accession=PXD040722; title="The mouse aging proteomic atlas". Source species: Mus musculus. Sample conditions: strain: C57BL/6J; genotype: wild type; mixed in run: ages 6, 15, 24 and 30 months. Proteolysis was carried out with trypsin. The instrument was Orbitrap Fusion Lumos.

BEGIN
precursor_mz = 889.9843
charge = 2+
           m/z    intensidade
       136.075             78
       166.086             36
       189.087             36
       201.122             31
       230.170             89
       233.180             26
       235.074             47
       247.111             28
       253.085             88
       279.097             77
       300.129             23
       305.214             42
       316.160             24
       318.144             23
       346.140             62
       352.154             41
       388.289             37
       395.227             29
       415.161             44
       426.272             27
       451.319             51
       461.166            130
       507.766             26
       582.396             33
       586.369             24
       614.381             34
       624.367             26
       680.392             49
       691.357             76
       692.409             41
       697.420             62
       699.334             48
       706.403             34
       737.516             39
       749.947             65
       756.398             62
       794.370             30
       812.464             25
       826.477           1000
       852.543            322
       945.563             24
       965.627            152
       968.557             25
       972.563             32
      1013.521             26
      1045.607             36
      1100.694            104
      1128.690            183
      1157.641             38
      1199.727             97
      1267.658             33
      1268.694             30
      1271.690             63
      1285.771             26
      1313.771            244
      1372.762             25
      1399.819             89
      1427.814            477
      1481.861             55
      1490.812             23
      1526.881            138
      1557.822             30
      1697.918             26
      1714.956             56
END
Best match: [TMTpro]-K[TMTpro]DLYANNVM[Oxidation]S [confident, 99%]
Modifications: a TMTpro tag on the N-terminus, a TMTpro tag on K1 and oxidation on M9; Chemical formula: C65[13C]14H129N15[15N]4O24S; Calculated mass: 1777.9530 Da; Precursor error: +0.6 ppm; Matched intensity: 44%; Bond coverage: 8 of 9; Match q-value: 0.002; Protein: Actin, alpha skeletal muscle (Acta1, P68134); Precursor neutral mass: 1777.954 Da; Termini: one end was not made by the enzyme; Order not shown by the fragments: M9-S10
Explained peaks: 136.075 = Imm-Y; 189.087 = y2-64; 235.074 = y2-18; 253.085 = y2; 300.129 = internal-ANN; 305.214 = intact tag; 352.154 = y3; 737.516 = b1; 852.543 = b2; 965.627 = b3; 1100.694 = a4; 1128.690 = b4; 1199.727 = b5; 1285.771 = a6; 1313.771 = b6; 1399.819 = a7; 1427.814 = b7; 1526.881 = b8